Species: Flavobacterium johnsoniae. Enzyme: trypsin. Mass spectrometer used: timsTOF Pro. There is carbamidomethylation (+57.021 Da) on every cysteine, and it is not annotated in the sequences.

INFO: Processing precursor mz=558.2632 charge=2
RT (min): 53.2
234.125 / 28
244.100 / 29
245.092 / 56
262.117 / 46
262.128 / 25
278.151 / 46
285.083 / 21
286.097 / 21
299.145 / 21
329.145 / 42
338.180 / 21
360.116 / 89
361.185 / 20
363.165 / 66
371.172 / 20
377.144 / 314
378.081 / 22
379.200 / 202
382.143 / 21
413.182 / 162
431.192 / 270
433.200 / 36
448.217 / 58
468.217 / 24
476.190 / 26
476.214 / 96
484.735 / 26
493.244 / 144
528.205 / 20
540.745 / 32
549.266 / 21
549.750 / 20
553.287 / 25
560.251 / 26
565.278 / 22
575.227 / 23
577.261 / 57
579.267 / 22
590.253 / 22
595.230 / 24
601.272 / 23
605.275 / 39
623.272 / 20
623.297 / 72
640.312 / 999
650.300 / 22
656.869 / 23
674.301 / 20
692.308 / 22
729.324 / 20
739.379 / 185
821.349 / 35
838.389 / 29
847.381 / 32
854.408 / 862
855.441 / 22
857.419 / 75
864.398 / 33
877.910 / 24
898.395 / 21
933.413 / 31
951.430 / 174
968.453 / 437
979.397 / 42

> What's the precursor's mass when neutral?
That works out to 1114.512 Da: (m/z − 1.00728) × 2.

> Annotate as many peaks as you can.
y(2) +MK at 278.151, y(3) +T at 379.200, y(4) +N at 493.244, y(5) +F at 640.312, y(6) +V at 739.379, y(7) +D at 854.408, y(8) +N at 968.453, y(8)++ at 484.735, b(2) +FN at 262.117, b(3) +D at 377.144, b(4) +V at 476.214, b(5) +F at 623.272, y(3)-H2O at 361.185, y(8)-NH3 at 951.430, b(2)-NH3 at 245.092, b(3)-NH3 at 360.116, b(5)-H2O at 605.275, b(7)-NH3 at 821.349, a(2) at 234.125, a(4) at 448.217, p-NH3++ at 549.750, NDV internal at 329.145, FNT internal at 363.165

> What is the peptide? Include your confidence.
FNDVFNTMK, 0.99

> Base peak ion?
What appears at m/z 640.312 is y(5), namely the last 5 residues (FNTMK), charge 1+.

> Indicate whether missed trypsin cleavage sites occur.
Missed cleavages: none.

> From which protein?
TonB-dependent receptor (BKM63_02635, A0A1J7CNN7), residues 745 to 753; it is shared, with other genes numbering 1.